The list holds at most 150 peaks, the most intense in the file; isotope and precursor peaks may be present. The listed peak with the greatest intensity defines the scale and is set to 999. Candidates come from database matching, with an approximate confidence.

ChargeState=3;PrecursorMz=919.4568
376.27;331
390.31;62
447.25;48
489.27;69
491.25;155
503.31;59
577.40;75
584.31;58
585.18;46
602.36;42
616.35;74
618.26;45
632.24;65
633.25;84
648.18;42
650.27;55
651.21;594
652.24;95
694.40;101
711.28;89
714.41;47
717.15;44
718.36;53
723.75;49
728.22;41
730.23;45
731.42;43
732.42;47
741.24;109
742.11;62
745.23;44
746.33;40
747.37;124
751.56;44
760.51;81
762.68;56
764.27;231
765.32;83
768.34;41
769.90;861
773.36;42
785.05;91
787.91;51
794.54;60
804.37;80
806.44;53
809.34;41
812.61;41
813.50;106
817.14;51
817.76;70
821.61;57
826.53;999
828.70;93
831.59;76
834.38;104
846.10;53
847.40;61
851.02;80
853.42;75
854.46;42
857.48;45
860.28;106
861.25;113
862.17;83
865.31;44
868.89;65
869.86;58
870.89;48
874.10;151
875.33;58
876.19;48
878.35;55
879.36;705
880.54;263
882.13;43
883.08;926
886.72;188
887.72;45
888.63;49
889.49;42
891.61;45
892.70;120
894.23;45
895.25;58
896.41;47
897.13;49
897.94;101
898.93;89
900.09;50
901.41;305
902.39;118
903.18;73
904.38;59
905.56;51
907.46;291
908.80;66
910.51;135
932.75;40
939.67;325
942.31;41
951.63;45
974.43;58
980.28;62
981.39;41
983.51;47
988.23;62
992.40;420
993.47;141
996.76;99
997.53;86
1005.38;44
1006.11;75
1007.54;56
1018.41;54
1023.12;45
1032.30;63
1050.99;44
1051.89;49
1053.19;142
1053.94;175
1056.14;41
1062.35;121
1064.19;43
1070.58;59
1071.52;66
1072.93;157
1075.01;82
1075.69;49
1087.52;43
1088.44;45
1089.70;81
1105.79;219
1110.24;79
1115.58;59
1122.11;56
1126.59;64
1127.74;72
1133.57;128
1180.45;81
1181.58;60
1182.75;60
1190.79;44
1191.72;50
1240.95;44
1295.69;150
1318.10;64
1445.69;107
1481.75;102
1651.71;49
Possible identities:
1. [+229.1629]-ATSEM[+15.9949]NTAEDWGLILDIC[+57.0215]DK[+229.1629], 99%
Modifications: a TMT 6/10/11-plex tag on the N-terminus, oxidation on M5, carbamidomethylation on C18 and a TMT 6/10/11-plex tag on K20; Elemental formula: C112[13C]8H192N26[15N]2O41S2; Calculated monoisotopic mass: 2755.3450 Da; Bonds covered: 13 of 19; From protein: Signal transducing adapter molecule 1 (STAM, Q92783); Observed mass: 2755.349 Da
Fragment assignments: 376.27 [y1]; 489.27 [b3]; 491.25 [y2]; 618.26 [b4]; 633.25 [y3-18]; 651.21 [y3]; 652.24 [y3 M+1]; 741.24 [b11^2]; 747.37 [y4-17 or b5-18]; 764.27 [y4]; 769.90 [b12^2]; 826.53 [b13^2]; 861.25 [b6-18 or y5-18]; 874.10 [b14-18^2]; 879.36 [y5 or b6]; 883.08 [b14^2]; 939.67 [y14^2 or b15^2]; 980.28 [b7]; 981.39 [b7 M+1]; 992.40 [y6]; 993.47 [y6 M+1]; 996.76 [y15^2 or b16^2]; 1053.94 [b17^2]; 1105.79 [y7]; 1133.57 [b18^2]; 1180.45 [b9]; 1181.58 [b9 M+1]; 1295.69 [b10]; 1481.75 [b11]; 1651.71 [b13]

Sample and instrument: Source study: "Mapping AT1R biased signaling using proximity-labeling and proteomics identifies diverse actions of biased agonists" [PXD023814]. This one is from Homo sapiens. Conditions of this sample: material: cells (streptavidin-enriched proximity-labeled proteins); genotype: doxycycline-inducible AT1R-APEX overexpression; extract: biotin-streptavidin enrichment; method: TMT multiplexed labeling, Orbitrap. Peptides were produced with trypsin as the protease. Fragmentation was carried out by CID. Fragment m/z values are accurate only to about 0.5.